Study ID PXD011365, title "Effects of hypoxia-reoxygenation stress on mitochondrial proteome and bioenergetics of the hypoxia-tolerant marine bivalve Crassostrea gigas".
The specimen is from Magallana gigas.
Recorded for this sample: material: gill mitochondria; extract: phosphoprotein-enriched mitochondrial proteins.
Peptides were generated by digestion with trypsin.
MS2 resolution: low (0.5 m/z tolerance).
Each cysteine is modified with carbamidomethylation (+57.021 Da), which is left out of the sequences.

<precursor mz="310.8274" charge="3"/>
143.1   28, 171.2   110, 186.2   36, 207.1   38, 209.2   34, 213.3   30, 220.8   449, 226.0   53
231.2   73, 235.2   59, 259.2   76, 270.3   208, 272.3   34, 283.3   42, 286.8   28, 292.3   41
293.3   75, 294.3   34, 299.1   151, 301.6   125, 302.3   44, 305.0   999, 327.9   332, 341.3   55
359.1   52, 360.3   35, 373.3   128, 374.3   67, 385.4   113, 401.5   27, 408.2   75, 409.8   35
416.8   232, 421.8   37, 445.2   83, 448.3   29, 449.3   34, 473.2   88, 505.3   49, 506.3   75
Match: EFDVVGHK (prob. 99%)
Calculated mass: 929.4607 Da
Measured neutral mass: 929.460 Da
Stretches of unproven order: E1-F2, G6-K8
Peaks accounted for:
  341.3 y3
  171.2 y3++
  220.8 y4++
  270.3 y5++
  327.9 y6++
  473.2 b4-H2O
  305.0 prec-H2O+++